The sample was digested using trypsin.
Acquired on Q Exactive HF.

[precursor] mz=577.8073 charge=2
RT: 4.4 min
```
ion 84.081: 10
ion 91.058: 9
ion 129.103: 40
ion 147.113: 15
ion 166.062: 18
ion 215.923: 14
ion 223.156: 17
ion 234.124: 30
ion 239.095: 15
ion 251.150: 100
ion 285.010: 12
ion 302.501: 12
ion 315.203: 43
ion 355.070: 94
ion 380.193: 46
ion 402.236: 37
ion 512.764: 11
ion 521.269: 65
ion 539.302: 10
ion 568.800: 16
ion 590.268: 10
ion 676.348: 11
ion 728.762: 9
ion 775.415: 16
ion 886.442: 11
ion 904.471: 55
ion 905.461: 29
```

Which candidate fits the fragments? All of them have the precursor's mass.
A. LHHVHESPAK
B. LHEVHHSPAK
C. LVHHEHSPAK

(B)
Matched b and y ions by option: 6 for A, 10 for B and 5 for C.

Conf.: 0.99
Peaks accounted for: 84.081 (imm(K-NH3)), 129.103 (y1-H2O), 147.113 (y1), 223.156 (a2), 251.150 (b2), 315.203 (y3), 380.193 (b3), 402.236 (y4), 521.269 (y9++), 539.302 (y5), 568.800 (precursor-H2O++), 676.348 (y6), 775.415 (y7), 886.442 (y8-H2O), 904.471 (y8)